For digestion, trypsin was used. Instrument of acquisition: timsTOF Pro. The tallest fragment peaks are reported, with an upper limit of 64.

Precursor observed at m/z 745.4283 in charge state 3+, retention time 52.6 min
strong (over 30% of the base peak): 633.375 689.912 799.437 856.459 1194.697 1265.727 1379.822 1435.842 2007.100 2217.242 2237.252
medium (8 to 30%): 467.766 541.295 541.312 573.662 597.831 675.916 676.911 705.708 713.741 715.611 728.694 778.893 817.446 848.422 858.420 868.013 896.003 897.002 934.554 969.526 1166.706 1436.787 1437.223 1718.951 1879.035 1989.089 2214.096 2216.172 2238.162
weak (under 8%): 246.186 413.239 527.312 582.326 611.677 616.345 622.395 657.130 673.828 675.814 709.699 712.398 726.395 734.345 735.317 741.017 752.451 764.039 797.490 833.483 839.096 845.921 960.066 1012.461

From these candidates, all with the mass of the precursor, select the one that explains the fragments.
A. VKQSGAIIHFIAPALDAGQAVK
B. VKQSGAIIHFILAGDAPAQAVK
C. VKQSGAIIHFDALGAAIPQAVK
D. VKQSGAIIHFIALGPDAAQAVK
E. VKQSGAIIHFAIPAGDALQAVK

Answer: D (VKQSGAIIHFIALGPDAAQAVK). b and y ions with a match: 11 for A, 13 for B, 7 for C, 16 for D and 10 for E.

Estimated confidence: very high
Ion assignments:
m/z 2007.10: y20
m/z 1435.84: b14
m/z 799.44: y8
m/z 1194.70: b11
m/z 1265.73: b12
m/z 856.46: y9
m/z 689.91: b13++
m/z 633.38: b12++
m/z 1879.04: y19
m/z 1989.09: b20
m/z 1166.71: a11
m/z 934.55: b9
m/z 541.31: b10++
m/z 969.53: y10
m/z 1718.95: b17
m/z 868.01: y17++
m/z 712.40: y21+++
m/z 797.49: b8